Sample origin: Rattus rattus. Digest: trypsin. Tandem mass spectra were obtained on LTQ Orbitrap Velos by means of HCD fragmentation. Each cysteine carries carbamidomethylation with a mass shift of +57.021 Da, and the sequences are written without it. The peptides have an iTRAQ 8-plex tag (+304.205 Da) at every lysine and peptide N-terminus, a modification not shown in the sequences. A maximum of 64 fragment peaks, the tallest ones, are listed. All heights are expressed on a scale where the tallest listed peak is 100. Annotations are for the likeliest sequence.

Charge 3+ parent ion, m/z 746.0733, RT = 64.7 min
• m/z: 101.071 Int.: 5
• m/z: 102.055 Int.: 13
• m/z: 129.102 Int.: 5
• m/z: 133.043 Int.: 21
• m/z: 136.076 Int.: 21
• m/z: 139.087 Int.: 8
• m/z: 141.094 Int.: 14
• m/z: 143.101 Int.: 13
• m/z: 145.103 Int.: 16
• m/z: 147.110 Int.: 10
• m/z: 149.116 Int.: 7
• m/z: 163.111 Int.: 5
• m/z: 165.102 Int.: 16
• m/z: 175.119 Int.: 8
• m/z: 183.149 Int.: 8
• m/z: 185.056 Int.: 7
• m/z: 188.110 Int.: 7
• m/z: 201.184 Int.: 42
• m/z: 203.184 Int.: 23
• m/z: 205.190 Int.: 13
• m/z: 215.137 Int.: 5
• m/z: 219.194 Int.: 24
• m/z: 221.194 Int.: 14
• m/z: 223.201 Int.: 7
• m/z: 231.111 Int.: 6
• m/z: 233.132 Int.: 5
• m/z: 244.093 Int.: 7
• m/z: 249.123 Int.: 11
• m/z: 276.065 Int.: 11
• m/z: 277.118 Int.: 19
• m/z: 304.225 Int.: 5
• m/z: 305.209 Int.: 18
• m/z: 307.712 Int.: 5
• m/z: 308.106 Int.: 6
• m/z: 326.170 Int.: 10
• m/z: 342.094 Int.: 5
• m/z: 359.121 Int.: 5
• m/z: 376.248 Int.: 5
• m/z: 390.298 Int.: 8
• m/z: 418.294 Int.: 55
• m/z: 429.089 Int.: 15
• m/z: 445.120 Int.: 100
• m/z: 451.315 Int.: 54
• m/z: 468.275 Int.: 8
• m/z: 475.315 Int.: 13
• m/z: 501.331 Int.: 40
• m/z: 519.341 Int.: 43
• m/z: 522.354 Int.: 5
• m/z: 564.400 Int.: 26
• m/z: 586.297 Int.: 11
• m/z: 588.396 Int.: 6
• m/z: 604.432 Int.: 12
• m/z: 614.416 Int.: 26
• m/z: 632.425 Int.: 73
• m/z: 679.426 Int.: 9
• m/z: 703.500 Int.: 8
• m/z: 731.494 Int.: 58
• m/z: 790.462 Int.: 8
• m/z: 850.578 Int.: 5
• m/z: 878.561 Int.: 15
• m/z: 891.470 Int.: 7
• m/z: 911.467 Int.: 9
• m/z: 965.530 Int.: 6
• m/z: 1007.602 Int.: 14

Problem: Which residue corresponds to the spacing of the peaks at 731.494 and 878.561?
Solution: Peak-to-peak difference 147.067; matches phenylalanine (F), residue mass 147.068.

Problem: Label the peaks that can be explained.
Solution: y1 451.315; y2 564.400; y3 679.426; b1 418.294; b2 519.341; b3 632.425; b4 731.494; b5 878.561; b6 1007.602; y4-17 790.462; b2-18 501.331; b3-18 614.416; a1 390.298; a3 604.432; a4 703.500; a5 850.578; int(TL) 215.137; int(DQ) 244.093; int(FE-28) 249.123; int(CD) 276.065; int(FE) 277.118; int(FC) 308.106; int(DQD) 359.121; Imm-Q 101.071; Imm-E 102.055; Imm-C(cam) 133.043; cleaved tag 305.209

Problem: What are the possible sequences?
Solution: LTLVFEFCDQDLK
How sure: firm, 99%

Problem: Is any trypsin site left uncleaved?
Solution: None present.

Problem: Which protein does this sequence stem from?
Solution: Cyclin-dependent kinase 5 (Cdk5, Q03114, Rattus norvegicus), residues 76 to 88.